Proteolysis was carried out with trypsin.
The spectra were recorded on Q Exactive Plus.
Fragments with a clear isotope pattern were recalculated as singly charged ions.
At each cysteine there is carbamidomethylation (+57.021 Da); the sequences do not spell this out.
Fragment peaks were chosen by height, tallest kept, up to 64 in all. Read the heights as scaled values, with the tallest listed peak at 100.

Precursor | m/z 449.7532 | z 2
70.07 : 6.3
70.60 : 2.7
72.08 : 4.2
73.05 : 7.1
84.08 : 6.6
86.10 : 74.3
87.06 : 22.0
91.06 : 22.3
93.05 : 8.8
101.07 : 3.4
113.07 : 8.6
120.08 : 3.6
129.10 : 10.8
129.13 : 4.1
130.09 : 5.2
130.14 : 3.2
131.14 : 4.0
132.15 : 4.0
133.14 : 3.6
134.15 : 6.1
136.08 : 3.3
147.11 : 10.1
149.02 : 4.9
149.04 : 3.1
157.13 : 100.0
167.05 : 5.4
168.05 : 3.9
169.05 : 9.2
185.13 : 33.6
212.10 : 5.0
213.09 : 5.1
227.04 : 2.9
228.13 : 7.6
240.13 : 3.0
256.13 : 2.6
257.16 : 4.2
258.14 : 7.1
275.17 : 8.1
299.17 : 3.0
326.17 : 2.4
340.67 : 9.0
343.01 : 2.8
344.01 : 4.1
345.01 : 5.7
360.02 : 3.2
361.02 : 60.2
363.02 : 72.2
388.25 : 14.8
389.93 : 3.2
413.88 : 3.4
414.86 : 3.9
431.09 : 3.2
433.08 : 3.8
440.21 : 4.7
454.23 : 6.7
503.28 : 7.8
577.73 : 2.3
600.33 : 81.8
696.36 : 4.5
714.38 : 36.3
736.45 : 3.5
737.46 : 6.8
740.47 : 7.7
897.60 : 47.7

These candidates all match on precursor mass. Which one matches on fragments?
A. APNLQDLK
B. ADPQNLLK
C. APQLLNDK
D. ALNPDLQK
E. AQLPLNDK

D, sequence ALNPDLQK. A count of matched b and y ions gives 2 for A, 1 for B, 1 for C, 8 for D and 1 for E.

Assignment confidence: confident, 99%
Identified fragments: [(70.07, "imm(P)"), (84.08, "imm(K-NH3)"), (86.10, "imm(L/I)"), (87.06, "imm(N)"), (101.07, "imm(Q)"), (129.10, "y1-H2O"), (130.09, "y1-NH3"), (147.11, "y1"), (157.13, "a2"), (185.13, "b2"), (212.10, "internal NP"), (213.09, "internal PD"), (228.13, "internal LN"), (257.16, "y2-H2O"), (258.14, "y2-NH3"), (275.17, "y2"), (299.17, "b3"), (326.17, "internal PDL"), (388.25, "y3"), (440.21, "internal LNPD"), (454.23, "internal PDLQ"), (503.28, "y4"), (600.33, "y5"), (696.36, "y6-H2O"), (714.38, "y6")]